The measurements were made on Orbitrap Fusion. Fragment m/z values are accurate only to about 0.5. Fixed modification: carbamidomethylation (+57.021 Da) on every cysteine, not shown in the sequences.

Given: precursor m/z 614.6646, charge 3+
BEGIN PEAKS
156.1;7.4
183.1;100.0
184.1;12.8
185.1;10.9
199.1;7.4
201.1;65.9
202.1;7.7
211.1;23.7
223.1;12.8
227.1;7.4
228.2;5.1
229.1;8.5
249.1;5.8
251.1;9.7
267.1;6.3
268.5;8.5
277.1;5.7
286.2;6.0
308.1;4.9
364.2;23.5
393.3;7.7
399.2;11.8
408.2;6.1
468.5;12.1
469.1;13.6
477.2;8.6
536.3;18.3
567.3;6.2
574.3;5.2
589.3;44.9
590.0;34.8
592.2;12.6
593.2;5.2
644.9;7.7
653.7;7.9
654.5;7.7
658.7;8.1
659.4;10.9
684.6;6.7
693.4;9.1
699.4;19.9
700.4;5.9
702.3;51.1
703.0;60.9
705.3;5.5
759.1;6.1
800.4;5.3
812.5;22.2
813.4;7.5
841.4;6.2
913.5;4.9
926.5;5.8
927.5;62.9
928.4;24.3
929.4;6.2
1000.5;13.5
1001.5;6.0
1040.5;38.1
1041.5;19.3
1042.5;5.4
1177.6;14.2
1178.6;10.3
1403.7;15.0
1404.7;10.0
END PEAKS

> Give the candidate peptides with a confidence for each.
EVPIPEHIDIYHLTR[Label:13C(6)15N(4)] (prob. 99%)

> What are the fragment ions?
185.1	y1
201.1	a2
211.1	b2-H2O
229.1	b2
286.2	y2
308.1	b3-H2O
399.2	y3
536.3	y4 or b5
589.3	y9^2+
693.4	y11-H2O^2+
699.4	y5
700.4	y5 iso1
702.3	y11^2+
759.1	y12^2+
812.5	y6
813.4	y6 iso1
927.5	y7
928.4	y7 iso1
1040.5	y8
1041.5	y8 iso1
1177.6	y9
1178.6	y9 iso1
1403.7	y11
1404.7	y11 iso1

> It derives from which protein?
ATP-binding cassette sub-family F member 2 (ABCF2, Q9UG63), residues 135 to 149.

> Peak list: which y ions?
y1, y2, y3, y5, y6, y7, y8, y9, y11 and y12.

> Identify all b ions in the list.
b2.

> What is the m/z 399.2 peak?
m/z 399.2, ion y3, the last 3 residues (LTR), charge 1+.